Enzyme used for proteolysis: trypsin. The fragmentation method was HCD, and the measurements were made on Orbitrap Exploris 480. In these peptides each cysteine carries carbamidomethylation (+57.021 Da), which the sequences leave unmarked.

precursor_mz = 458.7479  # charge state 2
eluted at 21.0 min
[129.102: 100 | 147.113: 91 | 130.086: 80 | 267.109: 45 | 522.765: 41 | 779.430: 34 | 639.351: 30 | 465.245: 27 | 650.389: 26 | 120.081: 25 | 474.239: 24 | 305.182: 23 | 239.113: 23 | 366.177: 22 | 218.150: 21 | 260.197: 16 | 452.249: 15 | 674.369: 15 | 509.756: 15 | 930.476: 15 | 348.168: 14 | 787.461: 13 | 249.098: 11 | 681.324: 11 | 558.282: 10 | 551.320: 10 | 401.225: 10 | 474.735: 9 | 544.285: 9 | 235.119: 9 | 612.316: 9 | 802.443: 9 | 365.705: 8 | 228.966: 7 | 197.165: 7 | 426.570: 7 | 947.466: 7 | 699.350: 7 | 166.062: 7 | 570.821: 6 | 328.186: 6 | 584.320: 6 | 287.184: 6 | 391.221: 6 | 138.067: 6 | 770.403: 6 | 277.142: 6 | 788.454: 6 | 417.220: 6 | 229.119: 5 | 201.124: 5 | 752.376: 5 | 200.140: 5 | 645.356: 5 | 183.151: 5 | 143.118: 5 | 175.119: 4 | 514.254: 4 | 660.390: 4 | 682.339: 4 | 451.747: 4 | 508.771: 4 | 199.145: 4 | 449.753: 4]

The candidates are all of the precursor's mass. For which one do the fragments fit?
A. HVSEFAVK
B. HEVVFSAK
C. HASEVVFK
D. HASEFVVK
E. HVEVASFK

(B)

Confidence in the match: confident
Matched peaks:
immonium F 120.081
y(1)-H2O+ 129.102
y(1)-NH3+ 130.086
y(1)+ 147.113
int(VV) 199.145
y(2)-H2O+ 200.140
y(2)-NH3+ 201.124
y(2)+ 218.150
int(EV) 229.119
a(2)+ 239.113
b(2)-H2O+ 249.098
b(2)+ 267.109
y(3)+ 305.182
int(EVV) 328.186
b(3)-H2O+ 348.168
b(3)+ 366.177
y(4)+ 452.249
b(4)+ 465.245
y(5)+ 551.320
a(5)+ 584.320
b(5)+ 612.316
y(6)+ 650.389
b(6)+ 699.350
b(7)-H2O+ 752.376
y(7)+ 779.430